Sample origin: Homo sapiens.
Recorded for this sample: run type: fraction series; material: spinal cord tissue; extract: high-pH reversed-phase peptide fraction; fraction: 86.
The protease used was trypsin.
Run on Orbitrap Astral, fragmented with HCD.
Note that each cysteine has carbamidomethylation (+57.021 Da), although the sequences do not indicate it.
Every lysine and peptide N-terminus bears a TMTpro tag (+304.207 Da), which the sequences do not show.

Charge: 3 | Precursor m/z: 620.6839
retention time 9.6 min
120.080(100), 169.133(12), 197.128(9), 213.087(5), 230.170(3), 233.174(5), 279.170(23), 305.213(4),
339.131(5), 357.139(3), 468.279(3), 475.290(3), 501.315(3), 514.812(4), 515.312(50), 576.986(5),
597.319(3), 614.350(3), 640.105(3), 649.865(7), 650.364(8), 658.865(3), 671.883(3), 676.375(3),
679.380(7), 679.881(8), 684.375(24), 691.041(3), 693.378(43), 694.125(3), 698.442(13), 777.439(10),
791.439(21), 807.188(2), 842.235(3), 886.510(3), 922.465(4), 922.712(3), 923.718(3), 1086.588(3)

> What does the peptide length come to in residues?
Length: 11 residues.

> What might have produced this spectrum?
YEKPDGSPVFI
Estimated probability: 0.99

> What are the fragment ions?
120.08 -> immonium F, 169.13 -> PV-CO internal, 197.13 -> PV internal, 213.09 -> PD internal, 279.17 -> y(2), 305.21 -> tag ion, 357.14 -> PDGS internal, 468.28 -> b(1), 475.29 -> y(4), 515.31 -> b(3)²⁺, 597.32 -> b(2), 649.87 -> b(6)²⁺, 650.36 -> b(6)²⁺ 13C, 684.38 -> b(7)-H2O²⁺, 693.38 -> b(7)²⁺, 791.44 -> b(9)²⁺